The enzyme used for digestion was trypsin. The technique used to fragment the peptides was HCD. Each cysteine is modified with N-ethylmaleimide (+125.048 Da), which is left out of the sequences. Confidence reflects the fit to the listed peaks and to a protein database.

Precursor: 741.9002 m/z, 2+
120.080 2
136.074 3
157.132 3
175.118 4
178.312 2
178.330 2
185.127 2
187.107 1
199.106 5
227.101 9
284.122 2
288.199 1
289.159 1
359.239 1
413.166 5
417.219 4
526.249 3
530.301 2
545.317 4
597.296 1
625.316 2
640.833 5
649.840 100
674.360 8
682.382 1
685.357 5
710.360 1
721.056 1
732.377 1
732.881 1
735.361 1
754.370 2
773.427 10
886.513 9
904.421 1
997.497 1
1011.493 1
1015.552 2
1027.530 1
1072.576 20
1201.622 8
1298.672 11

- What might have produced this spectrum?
  LAPEGELVEWALR, 99%

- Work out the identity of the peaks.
  - 157.132: a2+
- 175.118: y1+
- 185.127: b2+
- 199.106: internal-PE-CO
- 227.101: internal-PE
- 284.122: internal-PEG
- 288.199: y2+
- 359.239: y3+
- 413.166: internal-PEGE
- 526.249: internal-PEGEL
- 545.317: y4+
- 625.316: internal-PEGELV
- 640.833: y11-H2O++
- 649.840: y11++
- 674.360: y5+
- 685.357: y12++
- 773.427: y6+
- 886.513: y7+
- 1015.552: y8+
- 1072.576: y9+
- 1201.622: y10+
- 1298.672: y11+

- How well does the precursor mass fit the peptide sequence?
  Error in ppm: -1.3 (calculated m/z 741.9012).

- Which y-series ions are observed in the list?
  y1, y2, y3, y4, y5, y6, y7, y8, y9, y10, y11 and y12.